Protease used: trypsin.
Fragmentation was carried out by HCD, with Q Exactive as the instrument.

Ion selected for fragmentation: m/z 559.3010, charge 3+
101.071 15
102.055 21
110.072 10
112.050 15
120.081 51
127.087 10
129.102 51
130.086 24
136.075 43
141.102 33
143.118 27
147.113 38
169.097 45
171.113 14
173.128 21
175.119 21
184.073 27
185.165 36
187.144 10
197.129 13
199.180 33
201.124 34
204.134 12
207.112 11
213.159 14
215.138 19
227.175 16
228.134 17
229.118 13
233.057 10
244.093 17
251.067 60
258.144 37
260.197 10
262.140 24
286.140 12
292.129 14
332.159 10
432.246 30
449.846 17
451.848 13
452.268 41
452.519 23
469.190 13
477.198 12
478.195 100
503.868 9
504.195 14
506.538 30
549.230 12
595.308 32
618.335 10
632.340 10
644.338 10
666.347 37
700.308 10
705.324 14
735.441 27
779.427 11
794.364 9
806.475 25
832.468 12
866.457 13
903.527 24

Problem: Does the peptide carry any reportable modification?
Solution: None.

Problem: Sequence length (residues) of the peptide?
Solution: Peptide length = 16 residues.

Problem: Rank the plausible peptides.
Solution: IINEPTAASLAYGLDK [99%]

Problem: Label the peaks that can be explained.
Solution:
ion	m/z
y1	147.113
y2	262.140
y4	432.246
y5	595.308
y6	666.347
y7	779.427
y8	866.457
b2	227.175
y1-18	129.102
y1-17	130.086
a2	199.180
int(GLD)	286.140
int(AYG)	292.129
immonium E	102.055
immonium Y	136.075

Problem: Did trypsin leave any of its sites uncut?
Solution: None present.

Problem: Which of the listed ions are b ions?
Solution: b2.

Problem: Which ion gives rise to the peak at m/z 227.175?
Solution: You are looking at b2 at m/z 227.175, which corresponds to the first 2 residues (II), charge 1+.

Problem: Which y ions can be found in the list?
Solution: y1, y2, y4, y5, y6, y7 and y8.